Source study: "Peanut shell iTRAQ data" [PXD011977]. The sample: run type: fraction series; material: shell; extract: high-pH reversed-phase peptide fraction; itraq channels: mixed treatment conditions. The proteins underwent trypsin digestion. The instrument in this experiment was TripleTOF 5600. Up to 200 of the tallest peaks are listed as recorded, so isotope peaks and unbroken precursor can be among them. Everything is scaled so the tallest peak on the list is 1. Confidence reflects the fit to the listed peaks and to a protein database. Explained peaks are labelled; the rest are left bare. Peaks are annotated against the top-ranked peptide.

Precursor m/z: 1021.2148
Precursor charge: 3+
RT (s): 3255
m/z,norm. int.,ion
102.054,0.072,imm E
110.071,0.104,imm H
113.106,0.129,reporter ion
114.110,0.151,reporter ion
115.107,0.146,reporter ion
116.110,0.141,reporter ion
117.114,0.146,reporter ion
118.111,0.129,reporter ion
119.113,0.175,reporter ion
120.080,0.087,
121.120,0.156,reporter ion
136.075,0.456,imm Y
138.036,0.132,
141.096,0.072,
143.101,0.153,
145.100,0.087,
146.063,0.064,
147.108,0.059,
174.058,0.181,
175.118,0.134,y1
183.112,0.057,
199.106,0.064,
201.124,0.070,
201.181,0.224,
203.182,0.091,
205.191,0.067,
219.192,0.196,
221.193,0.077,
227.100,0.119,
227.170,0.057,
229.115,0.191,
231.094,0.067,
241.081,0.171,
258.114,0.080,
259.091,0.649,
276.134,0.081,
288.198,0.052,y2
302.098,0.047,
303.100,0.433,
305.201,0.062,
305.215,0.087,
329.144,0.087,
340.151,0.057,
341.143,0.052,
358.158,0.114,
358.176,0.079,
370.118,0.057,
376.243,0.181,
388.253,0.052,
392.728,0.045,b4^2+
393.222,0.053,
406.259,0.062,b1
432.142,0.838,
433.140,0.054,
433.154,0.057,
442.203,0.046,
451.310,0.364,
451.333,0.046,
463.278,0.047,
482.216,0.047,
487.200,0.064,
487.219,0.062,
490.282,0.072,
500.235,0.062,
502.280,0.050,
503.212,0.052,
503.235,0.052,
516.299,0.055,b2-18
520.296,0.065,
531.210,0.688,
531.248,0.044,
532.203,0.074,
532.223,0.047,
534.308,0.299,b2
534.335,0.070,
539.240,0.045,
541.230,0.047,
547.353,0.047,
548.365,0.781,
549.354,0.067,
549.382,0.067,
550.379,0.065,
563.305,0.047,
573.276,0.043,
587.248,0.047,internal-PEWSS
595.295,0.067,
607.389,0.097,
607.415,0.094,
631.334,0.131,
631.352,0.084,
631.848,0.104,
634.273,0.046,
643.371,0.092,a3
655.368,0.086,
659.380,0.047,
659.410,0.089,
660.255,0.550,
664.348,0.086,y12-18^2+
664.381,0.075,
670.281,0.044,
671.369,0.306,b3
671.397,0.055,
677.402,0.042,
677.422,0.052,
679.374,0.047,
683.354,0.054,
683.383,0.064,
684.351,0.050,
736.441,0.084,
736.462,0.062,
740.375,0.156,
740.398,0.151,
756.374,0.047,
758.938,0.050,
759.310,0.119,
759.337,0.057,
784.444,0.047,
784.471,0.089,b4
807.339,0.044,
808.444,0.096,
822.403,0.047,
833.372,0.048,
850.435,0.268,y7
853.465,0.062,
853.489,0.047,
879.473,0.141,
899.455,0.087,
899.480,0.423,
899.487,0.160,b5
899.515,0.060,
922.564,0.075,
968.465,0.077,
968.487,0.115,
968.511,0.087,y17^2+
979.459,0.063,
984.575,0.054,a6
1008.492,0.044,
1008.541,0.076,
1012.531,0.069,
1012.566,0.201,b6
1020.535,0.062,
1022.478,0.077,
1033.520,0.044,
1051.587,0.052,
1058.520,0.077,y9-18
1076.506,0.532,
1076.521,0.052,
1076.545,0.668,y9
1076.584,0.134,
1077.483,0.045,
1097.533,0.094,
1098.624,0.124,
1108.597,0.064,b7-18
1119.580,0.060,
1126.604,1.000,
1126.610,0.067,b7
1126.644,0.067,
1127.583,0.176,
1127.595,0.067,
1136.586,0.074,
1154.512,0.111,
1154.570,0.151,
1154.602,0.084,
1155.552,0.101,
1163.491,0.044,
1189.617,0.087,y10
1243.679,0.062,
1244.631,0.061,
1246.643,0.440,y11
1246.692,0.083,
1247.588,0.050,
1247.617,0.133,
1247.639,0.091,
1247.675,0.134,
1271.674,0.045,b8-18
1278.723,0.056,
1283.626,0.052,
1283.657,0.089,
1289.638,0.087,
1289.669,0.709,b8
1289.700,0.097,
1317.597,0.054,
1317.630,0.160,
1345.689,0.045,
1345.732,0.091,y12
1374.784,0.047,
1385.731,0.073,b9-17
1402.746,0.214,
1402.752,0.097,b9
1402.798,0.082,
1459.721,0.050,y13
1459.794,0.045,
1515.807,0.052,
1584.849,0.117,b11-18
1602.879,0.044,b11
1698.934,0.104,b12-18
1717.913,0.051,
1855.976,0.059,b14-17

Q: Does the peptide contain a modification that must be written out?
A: Yes; an iTRAQ 8-plex tag on the N-terminus.

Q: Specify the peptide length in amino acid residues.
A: 24 residues in total.

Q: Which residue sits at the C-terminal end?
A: It is arginine (R).

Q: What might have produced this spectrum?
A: [+304.2054]-TQHLDLNYLLSNVGLPEWSSTTIR (0.99)

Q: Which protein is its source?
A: glutamate synthase (ferredoxin) (Ahy_A06g026891, A0A445CLY7), residues 1316 to 1339.

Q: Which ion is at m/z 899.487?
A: That peak, m/z 899.487, is b5: the first 5 residues (TQHLD), charge 1+.

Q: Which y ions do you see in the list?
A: y1, y2, y7, y9, y10, y11, y12, y13 and y17.